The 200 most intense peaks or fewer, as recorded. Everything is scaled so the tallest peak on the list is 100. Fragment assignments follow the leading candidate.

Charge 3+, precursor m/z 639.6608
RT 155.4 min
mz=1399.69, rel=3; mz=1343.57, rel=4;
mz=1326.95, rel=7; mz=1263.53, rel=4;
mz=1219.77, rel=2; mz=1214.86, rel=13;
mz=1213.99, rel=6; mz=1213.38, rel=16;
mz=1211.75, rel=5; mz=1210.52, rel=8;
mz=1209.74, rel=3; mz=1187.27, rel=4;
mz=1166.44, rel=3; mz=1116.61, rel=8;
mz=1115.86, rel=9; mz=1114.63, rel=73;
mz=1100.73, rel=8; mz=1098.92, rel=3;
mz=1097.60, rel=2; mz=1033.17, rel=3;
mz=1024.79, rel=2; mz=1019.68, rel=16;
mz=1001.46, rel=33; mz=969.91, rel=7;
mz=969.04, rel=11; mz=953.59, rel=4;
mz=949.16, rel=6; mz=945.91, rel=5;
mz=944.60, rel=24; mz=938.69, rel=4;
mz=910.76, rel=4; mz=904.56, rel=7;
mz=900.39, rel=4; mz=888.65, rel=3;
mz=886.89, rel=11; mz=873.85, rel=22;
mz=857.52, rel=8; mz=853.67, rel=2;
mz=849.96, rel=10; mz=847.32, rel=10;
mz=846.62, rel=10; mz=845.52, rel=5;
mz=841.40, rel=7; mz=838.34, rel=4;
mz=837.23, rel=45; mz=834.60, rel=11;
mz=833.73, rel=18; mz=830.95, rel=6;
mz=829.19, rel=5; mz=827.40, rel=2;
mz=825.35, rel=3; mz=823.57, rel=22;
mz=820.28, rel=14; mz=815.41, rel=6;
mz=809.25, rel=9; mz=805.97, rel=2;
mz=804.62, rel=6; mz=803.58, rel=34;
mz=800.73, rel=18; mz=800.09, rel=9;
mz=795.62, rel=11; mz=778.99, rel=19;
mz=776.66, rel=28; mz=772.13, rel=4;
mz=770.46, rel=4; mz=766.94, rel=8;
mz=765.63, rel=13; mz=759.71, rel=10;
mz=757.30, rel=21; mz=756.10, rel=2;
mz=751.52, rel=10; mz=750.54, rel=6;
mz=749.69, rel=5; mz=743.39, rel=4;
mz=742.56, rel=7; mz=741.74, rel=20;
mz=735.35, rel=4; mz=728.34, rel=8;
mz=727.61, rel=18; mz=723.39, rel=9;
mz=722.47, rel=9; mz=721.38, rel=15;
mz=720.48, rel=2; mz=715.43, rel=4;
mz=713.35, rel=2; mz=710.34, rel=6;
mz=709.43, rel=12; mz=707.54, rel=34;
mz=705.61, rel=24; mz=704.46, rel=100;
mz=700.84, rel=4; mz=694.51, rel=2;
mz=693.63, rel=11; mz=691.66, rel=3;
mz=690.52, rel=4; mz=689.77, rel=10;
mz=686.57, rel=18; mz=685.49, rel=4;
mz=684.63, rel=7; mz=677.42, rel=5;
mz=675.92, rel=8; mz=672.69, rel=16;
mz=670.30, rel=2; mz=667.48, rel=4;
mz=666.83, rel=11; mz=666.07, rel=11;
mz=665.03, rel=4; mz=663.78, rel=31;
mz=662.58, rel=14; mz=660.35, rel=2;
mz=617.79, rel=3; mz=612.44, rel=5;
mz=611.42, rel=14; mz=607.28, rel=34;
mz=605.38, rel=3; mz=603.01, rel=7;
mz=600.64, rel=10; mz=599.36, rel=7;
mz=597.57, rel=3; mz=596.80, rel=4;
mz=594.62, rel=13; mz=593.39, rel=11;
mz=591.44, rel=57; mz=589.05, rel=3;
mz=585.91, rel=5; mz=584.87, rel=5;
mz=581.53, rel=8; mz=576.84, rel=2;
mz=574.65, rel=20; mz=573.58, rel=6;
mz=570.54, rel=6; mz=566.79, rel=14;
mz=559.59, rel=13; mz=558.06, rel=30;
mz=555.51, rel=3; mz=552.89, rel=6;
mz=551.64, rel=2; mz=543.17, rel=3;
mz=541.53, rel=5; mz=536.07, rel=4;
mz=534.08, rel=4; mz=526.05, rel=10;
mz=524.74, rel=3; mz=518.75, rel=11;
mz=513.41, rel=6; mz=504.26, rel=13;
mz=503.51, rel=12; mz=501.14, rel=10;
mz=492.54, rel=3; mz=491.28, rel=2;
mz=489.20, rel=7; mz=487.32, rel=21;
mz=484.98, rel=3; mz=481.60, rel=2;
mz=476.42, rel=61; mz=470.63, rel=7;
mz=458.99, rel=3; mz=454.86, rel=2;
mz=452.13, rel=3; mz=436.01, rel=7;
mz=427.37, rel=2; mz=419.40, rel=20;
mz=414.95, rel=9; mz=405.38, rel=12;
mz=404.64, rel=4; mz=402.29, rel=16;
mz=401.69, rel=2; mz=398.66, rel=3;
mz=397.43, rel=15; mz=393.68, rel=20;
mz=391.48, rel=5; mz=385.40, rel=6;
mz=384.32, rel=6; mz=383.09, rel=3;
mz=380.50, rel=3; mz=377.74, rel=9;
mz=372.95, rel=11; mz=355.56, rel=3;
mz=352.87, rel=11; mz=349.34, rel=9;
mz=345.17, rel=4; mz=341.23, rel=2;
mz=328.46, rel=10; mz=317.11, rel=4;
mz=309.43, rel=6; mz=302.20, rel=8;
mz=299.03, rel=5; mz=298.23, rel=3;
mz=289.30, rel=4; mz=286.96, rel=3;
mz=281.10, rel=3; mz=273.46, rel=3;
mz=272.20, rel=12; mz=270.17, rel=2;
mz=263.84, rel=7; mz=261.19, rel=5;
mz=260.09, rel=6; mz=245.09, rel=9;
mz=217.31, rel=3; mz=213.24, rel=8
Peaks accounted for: 272.20 is y2; 419.40 is y3; 476.42 is y4; 591.44 is y5; 704.46 is y6; 352.87 is y6++; 803.58 is y7; 707.54 is y13++; 837.23 is y15++; 845.52 is b7; 944.60 is b8; 1001.46 is b9; 1114.63 is b10; 558.06 is b10++; 607.28 is b11++; 663.78 is b12++; 823.57 is b15++; 217.31 is a2; 402.29 is y3-NH3 or y7++; 487.32 is b4-NH3 or y9++; 705.61 is y6 iso1; 804.62 is y7 iso1
Likeliest peptide: LMQMPDEVGIVIDGFPR
Probability correct: 0.99
Not ruled out: n/a
Modifications: none
Molecular formula: C85H137N21O25S2
Bond coverage: 11 of 16
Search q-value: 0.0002
Protein: Adenylate kinase isoenzyme 5 (Ak5, A4IFD0)

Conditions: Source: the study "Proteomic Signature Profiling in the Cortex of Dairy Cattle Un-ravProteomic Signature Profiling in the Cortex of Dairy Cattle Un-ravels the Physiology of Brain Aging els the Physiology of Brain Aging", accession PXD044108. Organism of origin: Bos taurus. Sample conditions: material: brain cortex; health: healthy; treatment: aged (16-24 years). The proteins had been digested by trypsin. Which instrument and fragmentation? LTQ Orbitrap and CID. The fragment scans are low resolution (about ±0.5 m/z).